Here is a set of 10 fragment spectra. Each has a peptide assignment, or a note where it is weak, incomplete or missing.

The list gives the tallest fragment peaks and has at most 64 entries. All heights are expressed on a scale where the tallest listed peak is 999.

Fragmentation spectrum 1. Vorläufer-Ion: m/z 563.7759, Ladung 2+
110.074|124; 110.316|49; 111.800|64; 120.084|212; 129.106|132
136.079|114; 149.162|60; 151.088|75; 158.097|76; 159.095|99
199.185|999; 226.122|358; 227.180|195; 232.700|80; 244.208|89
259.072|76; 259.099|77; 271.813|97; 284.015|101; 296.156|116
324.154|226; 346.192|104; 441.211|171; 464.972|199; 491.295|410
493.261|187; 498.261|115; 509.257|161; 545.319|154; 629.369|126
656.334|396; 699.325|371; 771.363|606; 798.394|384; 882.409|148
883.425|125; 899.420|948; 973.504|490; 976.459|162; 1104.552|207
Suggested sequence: LLQ[Deamidated]DYFNGR
Estimated confidence: 30%
Other candidates: LLQDYFNGR via the M+1 peak [25%]; anything else [45%]
Annotated peaks, assuming the first:
* 493.261 = y4

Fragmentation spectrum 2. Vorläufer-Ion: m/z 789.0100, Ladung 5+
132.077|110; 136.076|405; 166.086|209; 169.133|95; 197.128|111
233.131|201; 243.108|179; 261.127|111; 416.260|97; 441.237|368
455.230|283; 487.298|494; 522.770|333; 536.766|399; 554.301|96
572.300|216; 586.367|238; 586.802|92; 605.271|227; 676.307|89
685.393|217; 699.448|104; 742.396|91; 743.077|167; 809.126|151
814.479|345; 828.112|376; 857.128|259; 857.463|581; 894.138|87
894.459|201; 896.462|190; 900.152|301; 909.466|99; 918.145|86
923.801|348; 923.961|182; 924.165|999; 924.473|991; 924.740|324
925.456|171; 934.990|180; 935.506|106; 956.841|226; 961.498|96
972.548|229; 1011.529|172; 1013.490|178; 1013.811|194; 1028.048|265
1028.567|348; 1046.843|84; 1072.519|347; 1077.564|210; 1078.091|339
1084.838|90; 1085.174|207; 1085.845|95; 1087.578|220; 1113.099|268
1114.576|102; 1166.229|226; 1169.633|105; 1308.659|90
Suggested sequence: VM[Oxidation]LGQHNLYVAESGSLAVSVSKIVVHKDWNSDQVSK
Estimated confidence: 60%
Other candidates: anything else [40%]
Annotated peaks:
* 136.076 = imm. Y
* 455.230 = b8^2+
* 536.766 = b9^2+
* 857.463 = y24^3+
* 909.466 = b8
* 924.165 = y26^3+
* 935.506 = y16^2+
* 1011.529 = y28^3+
* 1072.519 = b9
* 1078.091 = y19^2+

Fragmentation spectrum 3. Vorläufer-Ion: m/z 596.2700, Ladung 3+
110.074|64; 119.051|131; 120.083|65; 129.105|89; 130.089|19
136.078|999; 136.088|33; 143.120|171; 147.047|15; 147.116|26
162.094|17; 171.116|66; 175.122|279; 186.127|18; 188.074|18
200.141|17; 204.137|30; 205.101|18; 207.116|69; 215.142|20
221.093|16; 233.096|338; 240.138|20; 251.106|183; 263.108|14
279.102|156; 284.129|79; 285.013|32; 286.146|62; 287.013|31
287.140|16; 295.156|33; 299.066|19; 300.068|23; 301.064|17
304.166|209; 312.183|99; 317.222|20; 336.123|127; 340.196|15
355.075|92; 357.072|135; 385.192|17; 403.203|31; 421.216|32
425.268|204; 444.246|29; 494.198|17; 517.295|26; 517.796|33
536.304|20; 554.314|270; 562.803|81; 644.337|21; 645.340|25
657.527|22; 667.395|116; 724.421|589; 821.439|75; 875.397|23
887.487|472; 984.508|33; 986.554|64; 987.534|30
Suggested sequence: [Carbamyl]-YDGFDC[Carbamidomethyl]VYGLELHR
Estimated confidence: 99%
Other candidates: none close
Share of listed intensity explained: 58%; Taxon: Homo sapiens; Stretches of unproven order: Y1-C6
Annotated peaks:
* 110.074 = imm. H
* 120.083 = imm. F
* 136.078 = imm. Y
* 143.120 = int. GL-28
* 171.116 = int. GL
* 175.122 = y1
* 205.101 = int. GF
* 221.093 = int. YG
* 263.108 = int. FD
* 295.156 = y2-17
* 312.183 = y2
* 425.268 = y3
* 444.246 = y7^2+
* 536.304 = y4-18
* 554.314 = y4
* 667.395 = y5
* 724.421 = y6
* 887.487 = y7
* 986.554 = y8

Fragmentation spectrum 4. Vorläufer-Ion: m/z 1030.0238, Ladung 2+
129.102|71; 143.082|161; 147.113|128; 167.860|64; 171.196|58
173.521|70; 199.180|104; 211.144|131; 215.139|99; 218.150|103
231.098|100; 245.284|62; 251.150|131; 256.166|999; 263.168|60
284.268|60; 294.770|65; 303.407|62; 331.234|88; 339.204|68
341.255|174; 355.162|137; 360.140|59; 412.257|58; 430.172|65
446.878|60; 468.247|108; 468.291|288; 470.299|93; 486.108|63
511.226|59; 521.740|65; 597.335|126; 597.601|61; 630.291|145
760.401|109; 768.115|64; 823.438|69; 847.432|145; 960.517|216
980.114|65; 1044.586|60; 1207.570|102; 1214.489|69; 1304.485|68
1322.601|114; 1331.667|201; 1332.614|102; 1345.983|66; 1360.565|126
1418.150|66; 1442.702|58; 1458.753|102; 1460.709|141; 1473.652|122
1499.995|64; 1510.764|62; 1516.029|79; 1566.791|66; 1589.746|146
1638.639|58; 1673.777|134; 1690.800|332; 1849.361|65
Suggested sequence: AALITEENQQ[Deamidated]LSYEHIAK
Estimated confidence: 35%
Other candidates: AALITEENQ[Deamidated]QLSYEHIAK [35%]; AALITEEN[Deamidated]QQLSYEHIAK [30%]
Taxon: Homo sapiens
Annotated peaks, assuming the first:
* 129.102 = y1-18
* 143.082 = b2
* 147.113 = y1
* 215.139 = int. IT
* 218.150 = y2
* 231.098 = int. TE
* 251.150 = int. HI
* 256.166 = b3
* 331.234 = y3
* 360.140 = int. TEE
* 430.172 = int. YEH
* 468.291 = y4
* 470.299 = b5
* 597.335 = y5
* 760.401 = y6
* 847.432 = y7
* 960.517 = y8
* 1331.667 = y11
* 1442.702 = y12-18
* 1460.709 = y12
* 1589.746 = y13
* 1673.777 = y14-17
* 1690.800 = y14

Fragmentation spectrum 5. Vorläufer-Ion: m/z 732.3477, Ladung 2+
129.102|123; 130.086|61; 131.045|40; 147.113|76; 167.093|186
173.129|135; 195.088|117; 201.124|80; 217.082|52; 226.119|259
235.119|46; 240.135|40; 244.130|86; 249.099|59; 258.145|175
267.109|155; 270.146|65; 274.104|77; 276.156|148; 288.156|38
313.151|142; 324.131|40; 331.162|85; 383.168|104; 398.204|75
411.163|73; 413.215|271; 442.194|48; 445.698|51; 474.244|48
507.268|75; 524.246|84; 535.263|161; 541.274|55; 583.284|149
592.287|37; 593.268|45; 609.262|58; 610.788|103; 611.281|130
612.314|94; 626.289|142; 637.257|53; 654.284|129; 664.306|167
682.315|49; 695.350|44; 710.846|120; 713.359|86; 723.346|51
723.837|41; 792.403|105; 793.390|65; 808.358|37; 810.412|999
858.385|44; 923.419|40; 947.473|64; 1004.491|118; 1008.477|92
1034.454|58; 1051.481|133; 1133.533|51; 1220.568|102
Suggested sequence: [Carbamyl]-SLSEGHPTAQHEK
Estimated confidence: 99%
Other candidates: none close
Share of listed intensity explained: 83%; Taxon: Homo sapiens; Stretches of unproven order: none
Annotated peaks:
* 129.102 = y1-18
* 130.086 = y1-17
* 131.045 = b1
* 147.113 = y1
* 167.093 = int. GH-28
* 173.129 = int. LS-28
* 195.088 = int. GH
* 201.124 = int. LS
* 217.082 = int. SE
* 226.119 = b2-18
* 235.119 = int. HP
* 244.130 = b2
* 249.099 = int. HE-18
* 258.145 = y2-18
* 267.109 = int. HE
* 270.146 = int. PTA
* 274.104 = int. SEG
* 276.156 = y2
* 313.151 = b3-18
* 324.131 = int. EGH
* 331.162 = b3
* 398.204 = int. PTAQ
* 411.163 = int. SEGH
* 413.215 = y3
* 442.194 = b4-18
* 474.244 = y8^2+
* 524.246 = y4-17
* 535.263 = int. PTAQH
* 541.274 = y4
* 610.788 = y11^2+
* 612.314 = y5
* 626.289 = a6
* 654.284 = b6
* 664.306 = int. PTAQHE
* 695.350 = y6-18
* 713.359 = y6
* 723.346 = p-18^2+
* 723.837 = p-17^2+
* 792.403 = y7-18
* 793.390 = y7-17
* 810.412 = y7
* 923.419 = b9
* 947.473 = y8
* 1004.491 = y9
* 1034.454 = b10-17
* 1051.481 = b10
* 1133.533 = y10
* 1220.568 = y11

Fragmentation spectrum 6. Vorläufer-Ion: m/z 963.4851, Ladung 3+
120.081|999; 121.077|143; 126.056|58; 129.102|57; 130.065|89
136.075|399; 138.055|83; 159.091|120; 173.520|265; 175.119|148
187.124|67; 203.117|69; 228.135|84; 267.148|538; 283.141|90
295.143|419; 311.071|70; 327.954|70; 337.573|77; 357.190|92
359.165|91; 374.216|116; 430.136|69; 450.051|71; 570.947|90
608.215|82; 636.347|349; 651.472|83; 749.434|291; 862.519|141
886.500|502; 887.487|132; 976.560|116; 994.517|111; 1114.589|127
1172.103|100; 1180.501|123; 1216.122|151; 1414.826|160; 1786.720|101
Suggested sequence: FFYSDQNVDSRDPVQLNLLYVQAR via the M+1 peak
Estimated confidence: 90%
Other candidates: none close
Share of listed intensity explained: 64%; Stretches of unproven order: Y3-S4, Q6-D9, S10-L16, Y20-V21, Q22-A23
Annotated peaks:
* 120.081 = imm. F
* 136.075 = imm. Y
* 175.119 = y1
* 228.135 = int. VQ
* 267.148 = a2
* 295.143 = b2
* 357.190 = y3-17
* 374.216 = y3
* 636.347 = y5
* 749.434 = y6
* 862.519 = y7
* 886.500 = y15^2+
* 976.560 = y8
* 1114.589 = y19^2+
* 1172.103 = y20^2+

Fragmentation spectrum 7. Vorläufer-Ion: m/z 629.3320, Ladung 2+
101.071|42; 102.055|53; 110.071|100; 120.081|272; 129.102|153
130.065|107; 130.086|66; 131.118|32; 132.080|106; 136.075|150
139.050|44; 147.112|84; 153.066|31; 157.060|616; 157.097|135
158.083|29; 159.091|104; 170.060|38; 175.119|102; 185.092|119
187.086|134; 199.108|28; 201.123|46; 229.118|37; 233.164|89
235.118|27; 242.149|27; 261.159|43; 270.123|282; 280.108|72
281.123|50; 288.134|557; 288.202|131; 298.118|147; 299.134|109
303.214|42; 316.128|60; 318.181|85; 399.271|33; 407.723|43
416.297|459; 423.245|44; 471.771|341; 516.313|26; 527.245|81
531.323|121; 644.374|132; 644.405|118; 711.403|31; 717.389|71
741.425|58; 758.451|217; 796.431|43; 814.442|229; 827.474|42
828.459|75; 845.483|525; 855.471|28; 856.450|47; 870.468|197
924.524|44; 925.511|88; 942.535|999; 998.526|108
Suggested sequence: EWPSNLDLRK
Estimated confidence: 99%
Other candidates: none close
Share of listed intensity explained: 59%; Taxon: Homo sapiens; Stretches of unproven order: E1-W2
Annotated peaks:
* 102.055 = a1
* 129.102 = y1-18
* 130.086 = y1-17
* 147.112 = y1
* 157.097 = int. PS-28
* 159.091 = imm. W
* 185.092 = int. PS
* 201.123 = int. LD-28
* 229.118 = int. LD
* 281.123 = int. PSN-18
* 288.134 = a2
* 298.118 = b2-18
* 299.134 = int. PSN
* 303.214 = y2
* 316.128 = b2
* 399.271 = y3-17
* 416.297 = y3
* 423.245 = y7^2+
* 471.771 = y8^2+
* 527.245 = int. PSNLD
* 531.323 = y4
* 644.405 = y5
* 741.425 = y6-17
* 758.451 = y6
* 827.474 = y7-18
* 828.459 = y7-17
* 845.483 = y7
* 924.524 = y8-18
* 925.511 = y8-17
* 942.535 = y8

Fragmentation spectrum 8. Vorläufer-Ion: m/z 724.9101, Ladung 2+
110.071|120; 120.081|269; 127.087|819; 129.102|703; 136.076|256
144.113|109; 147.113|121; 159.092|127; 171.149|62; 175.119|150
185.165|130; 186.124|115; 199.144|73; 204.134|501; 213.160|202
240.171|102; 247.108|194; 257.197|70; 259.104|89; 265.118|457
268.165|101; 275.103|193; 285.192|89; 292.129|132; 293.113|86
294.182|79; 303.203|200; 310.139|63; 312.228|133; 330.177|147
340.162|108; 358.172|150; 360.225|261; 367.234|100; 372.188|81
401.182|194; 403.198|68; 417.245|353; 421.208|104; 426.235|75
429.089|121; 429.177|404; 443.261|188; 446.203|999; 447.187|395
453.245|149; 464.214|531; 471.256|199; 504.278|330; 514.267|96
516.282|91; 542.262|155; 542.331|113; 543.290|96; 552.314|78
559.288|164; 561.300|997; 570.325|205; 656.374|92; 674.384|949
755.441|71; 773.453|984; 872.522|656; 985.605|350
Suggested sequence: EYK[Carbamyl]LVVLGSGGVGK
Estimated confidence: 85%
Other candidates: [Carbamyl]-EYKLVVLGSGGVGK [10%]
Share of listed intensity explained: 67%; Stretches of unproven order: E1-Y2
Annotated peaks, assuming the first:
* 129.102 = y1-18
* 136.076 = imm. Y
* 147.113 = y1
* 171.149 = int. VV-28
* 185.165 = int. LV-28
* 186.124 = y2-18
* 199.144 = int. VV
* 204.134 = y2
* 213.160 = int. LV
* 259.104 = int. GSGG
* 265.118 = a2
* 275.103 = b2-18
* 285.192 = y3-18
* 293.113 = b2
* 303.203 = y3
* 312.228 = int. LVV
* 360.225 = y4
* 417.245 = y5
* 446.203 = b3-18
* 447.187 = b3-17
* 464.214 = b3
* 504.278 = y6
* 543.290 = y7-18
* 559.288 = b4-18
* 561.300 = y7
* 656.374 = y8-18
* 674.384 = y8
* 755.441 = y9-18
* 773.453 = y9
* 872.522 = y10
* 985.605 = y11

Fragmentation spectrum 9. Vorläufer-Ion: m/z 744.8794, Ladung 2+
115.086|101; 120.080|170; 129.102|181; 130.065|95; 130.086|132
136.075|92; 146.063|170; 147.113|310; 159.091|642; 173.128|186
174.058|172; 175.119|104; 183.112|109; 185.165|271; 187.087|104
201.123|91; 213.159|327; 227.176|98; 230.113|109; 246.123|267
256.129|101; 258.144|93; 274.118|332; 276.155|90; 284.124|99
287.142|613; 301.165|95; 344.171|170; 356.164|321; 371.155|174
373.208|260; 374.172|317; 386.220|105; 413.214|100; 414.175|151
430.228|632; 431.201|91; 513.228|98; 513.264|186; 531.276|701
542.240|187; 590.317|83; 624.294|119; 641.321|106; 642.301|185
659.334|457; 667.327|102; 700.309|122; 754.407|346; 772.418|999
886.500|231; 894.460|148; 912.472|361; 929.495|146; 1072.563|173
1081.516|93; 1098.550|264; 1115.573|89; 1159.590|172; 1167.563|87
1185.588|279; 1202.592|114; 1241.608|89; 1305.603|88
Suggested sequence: [Carbamyl]-MLSWRLQTGPEK
Estimated confidence: 85%
Other candidates: anything else [15%]
Share of listed intensity explained: 51%; Taxon: Homo sapiens; Stretches of unproven order: M1-R5
Annotated peaks:
* 129.102 = y1-18
* 130.086 = y1-17
* 147.113 = y1
* 159.091 = imm. W
* 173.128 = int. LS-28
* 183.112 = int. LS-18
* 201.123 = int. LS
* 230.113 = int. QT
* 246.123 = int. SW-28
* 256.129 = int. TGP
* 258.144 = y2-18
* 274.118 = int. SW
* 276.155 = y2
* 284.124 = int. GPE
* 373.208 = y3
* 430.228 = y4
* 513.264 = y5-18
* 531.276 = y5
* 641.321 = y6-18
* 642.301 = y6-17
* 659.334 = y6
* 754.407 = y7-18
* 772.418 = y7
* 1098.550 = b9-18

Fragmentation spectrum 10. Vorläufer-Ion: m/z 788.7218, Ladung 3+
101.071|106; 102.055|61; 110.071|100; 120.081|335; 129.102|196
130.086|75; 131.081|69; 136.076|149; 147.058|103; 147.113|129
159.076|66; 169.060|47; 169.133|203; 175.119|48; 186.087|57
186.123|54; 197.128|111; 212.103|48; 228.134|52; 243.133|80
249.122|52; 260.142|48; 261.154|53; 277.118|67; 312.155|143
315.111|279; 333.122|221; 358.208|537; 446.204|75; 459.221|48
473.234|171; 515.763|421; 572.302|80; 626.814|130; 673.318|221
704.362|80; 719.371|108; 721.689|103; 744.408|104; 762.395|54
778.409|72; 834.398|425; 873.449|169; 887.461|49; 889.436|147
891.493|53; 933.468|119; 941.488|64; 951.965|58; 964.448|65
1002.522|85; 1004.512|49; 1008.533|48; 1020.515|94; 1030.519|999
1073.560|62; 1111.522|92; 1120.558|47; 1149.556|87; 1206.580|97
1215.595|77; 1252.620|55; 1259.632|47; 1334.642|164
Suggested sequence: [Carbamyl]-GTMLGKIEFEGQPVDFVDPNK
Estimated confidence: 99%
Other candidates: none close
Share of listed intensity explained: 76%; Taxon: Homo sapiens; Stretches of unproven order: G1-M3, G5-I7
Annotated peaks:
* 101.071 = imm. Q
* 102.055 = imm. E
* 120.081 = imm. F
* 129.102 = y1-18
* 130.086 = y1-17
* 131.081 = y2^2+
* 147.113 = y1
* 169.133 = int. PV-28
* 186.087 = int. GQ
* 186.123 = int. GK
* 197.128 = int. PV
* 212.103 = int. PN
* 243.133 = int. IE
* 249.122 = int. EF-28
* 261.154 = y2
* 277.118 = int. EF
* 312.155 = int. PVD
* 315.111 = b3-18
* 333.122 = b3
* 358.208 = y3
* 446.204 = b4
* 459.221 = int. PVDF
* 473.234 = y4
* 515.763 = y9^2+
* 572.302 = y5
* 673.318 = int. PVDFVD
* 719.371 = y6
* 744.408 = b7
* 834.398 = y7
* 873.449 = b8
* 933.468 = y8
* 1020.515 = b9
* 1030.519 = y9
* 1149.556 = b10
* 1206.580 = b11
* 1215.595 = y11
* 1334.642 = b12

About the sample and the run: In terms of species, the sample is from Homo sapiens. Enzyme used for proteolysis: trypsin. The experiment used HCD for fragmentation.